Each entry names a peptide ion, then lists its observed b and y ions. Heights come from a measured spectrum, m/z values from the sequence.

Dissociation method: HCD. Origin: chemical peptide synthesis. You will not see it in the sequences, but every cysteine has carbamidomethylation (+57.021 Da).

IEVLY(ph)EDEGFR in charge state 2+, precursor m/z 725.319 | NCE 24
    175.119; 7.0 y1+
    243.134; 80.0 b2+
    342.202; 44.0 b3+
    379.209; 10.0 y3+
    455.286; 8.0 b4+
    508.251; 9.0 y4+
    554.721; 27.0 y8++
    604.255; 100.0 y9++
    623.278; 10.0 y5+
    668.776; 9.0 y10++
    698.316; 8.0 b5+
    752.321; 21.0 y6+
    827.359; 3.0 b6+
    942.386; 3.0 b7+
    995.351; 69.0 y7+
    1108.435; 70.0 y8+
    1207.503; 54.0 y9+
    1275.518; 2.0 b10+
    1336.546; 5.0 y10+

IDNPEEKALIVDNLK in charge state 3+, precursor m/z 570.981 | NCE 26
    147.113; 6.0 y1+
    229.118; 32.0 b2+
    260.197; 3.0 y2+
    294.671; 2.0 y5++
    343.161; 13.0 b3+
    351.213; 7.0 y6++
    374.240; 5.0 y3+
    440.214; 1.0 b4+
    449.219; 5.0 b8++
    489.267; 16.0 y4+
    505.761; 6.0 b9++
    507.321; 1.0 y9++
    562.303; 4.0 b10++
    571.843; 3.0 y10++
    588.335; 46.0 y5+
    636.364; 5.0 y11++
    684.890; 100.0 y12++
    698.299; 1.0 b6+
    701.419; 39.0 y6+
    741.912; 79.0 y13++
    782.914; 1.0 b14++
    799.425; 90.0 y14++
    814.503; 12.0 y7+
    826.394; 1.0 b7+
    885.540; 12.0 y8+
    897.431; 14.0 b8+
    1010.515; 12.0 b9+
    1013.635; 4.0 y9+
    1123.599; 1.0 b10+
    1142.678; 3.0 y10+

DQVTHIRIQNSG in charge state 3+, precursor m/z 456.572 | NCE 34
    163.071; 58.8 y2+
    244.093; 100.0 b2+
    343.161; 17.7 b3+
    425.730; 17.7 b7++
    462.754; 23.5 y8++
    482.272; 17.7 b8++
    546.301; 52.9 b9++
    562.812; 11.8 y10++
    603.323; 23.5 b10++
    674.358; 11.8 y6+
    787.442; 17.7 y7+
    924.501; 5.9 y8+
    963.537; 5.9 b8+

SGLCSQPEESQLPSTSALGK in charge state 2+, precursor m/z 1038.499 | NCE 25
    204.134; 9.0 y2+
    258.145; 3.0 b3+
    317.218; 5.0 y3+
    388.255; 3.0 y4+
    418.175; 11.0 b4+
    475.287; 5.0 y5+
    505.208; 4.0 b5+
    576.335; 2.0 y6+
    633.266; 28.0 b6+
    663.367; 3.0 y7+
    722.370; 5.0 y14++
    760.420; 61.0 y8+
    786.399; 3.0 y15++
    859.361; 2.0 b8+
    873.504; 12.0 y9+
    909.931; 7.0 y17++
    966.473; 2.0 y18++
    988.404; 6.0 b9+
    1001.563; 4.0 y10+
    1075.436; 3.0 b10+
    1088.595; 12.0 y11+
    1203.495; 5.0 b11+
    1217.637; 6.0 y12+
    1316.579; 23.0 b12+
    1346.680; 3.0 y13+
    1443.733; 100.0 y14+
    1658.823; 7.0 y16+
    1872.864; 2.0 b18+

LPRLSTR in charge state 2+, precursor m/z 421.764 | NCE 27
    175.119; 100.0 y1+
    211.144; 10.0 b2+
    276.167; 6.0 y2+
    316.696; 46.0 y5++
    363.199; 14.0 y3+
    365.222; 84.0 y6++
    367.245; 18.0 b3+
    476.283; 64.0 y4+
    480.329; 6.0 b4+
    567.361; 14.0 b5+
    632.384; 6.0 y5+
    668.409; 62.0 b6+
    729.437; 4.0 y6+